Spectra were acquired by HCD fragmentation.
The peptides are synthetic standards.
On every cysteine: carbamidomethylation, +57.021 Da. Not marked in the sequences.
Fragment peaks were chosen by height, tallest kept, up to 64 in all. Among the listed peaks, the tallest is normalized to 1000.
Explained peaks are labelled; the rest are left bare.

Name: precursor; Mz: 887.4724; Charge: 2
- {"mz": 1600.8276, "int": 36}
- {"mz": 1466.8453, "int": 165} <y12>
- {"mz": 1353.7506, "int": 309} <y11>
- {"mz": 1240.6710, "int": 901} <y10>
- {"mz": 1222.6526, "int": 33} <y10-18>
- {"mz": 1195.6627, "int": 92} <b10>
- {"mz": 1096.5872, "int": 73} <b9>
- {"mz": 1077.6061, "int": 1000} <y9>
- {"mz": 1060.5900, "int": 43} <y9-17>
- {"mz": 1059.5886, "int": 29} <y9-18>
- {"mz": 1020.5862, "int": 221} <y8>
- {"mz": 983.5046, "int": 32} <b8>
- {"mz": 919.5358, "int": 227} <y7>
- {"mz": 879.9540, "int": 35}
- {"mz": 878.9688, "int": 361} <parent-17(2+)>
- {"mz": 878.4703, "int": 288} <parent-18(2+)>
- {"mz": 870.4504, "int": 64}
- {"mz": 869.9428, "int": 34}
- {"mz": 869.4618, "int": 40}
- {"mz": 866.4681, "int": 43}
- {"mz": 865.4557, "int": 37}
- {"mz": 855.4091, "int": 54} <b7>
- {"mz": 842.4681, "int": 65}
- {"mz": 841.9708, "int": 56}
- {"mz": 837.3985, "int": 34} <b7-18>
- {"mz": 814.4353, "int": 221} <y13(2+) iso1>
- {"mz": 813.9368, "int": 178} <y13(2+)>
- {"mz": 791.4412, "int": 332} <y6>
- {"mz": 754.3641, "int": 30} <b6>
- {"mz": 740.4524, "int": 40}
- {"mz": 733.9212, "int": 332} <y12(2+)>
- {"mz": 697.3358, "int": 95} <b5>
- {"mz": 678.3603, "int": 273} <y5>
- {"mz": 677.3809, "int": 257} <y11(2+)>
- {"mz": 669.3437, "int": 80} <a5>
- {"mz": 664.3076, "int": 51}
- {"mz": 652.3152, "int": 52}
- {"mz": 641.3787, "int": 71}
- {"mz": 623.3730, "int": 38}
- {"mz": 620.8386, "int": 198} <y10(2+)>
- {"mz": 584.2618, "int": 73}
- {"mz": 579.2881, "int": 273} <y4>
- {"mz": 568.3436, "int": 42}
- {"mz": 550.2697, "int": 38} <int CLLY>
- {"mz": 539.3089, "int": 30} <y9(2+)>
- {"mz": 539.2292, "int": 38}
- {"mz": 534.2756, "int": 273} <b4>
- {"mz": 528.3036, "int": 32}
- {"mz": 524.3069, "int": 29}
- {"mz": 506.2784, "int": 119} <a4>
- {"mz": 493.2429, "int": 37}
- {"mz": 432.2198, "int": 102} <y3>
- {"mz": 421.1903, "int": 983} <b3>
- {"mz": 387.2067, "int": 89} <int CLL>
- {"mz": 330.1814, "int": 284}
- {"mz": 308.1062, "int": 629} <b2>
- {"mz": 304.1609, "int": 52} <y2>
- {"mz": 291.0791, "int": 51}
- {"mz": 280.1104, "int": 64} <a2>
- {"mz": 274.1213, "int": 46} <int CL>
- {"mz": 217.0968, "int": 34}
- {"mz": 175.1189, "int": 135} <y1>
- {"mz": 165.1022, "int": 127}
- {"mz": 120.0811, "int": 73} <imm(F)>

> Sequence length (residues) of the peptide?
Peptide length = 14 residues.

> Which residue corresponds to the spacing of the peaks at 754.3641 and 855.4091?
Measured gap 101.0450 versus residue mass 101.0477: a match to threonine (T).

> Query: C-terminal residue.
R = arginine.

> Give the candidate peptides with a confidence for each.
1. FCLLYGTKLVFQER (prob. 0.99)

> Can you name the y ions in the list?
y1, y2, y3, y4, y5, y6, y7, y8, y9, y10, y11, y12 and y13.

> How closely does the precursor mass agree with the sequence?
The calculated m/z equals 887.4715; accordingly, the error equals +1.1 ppm.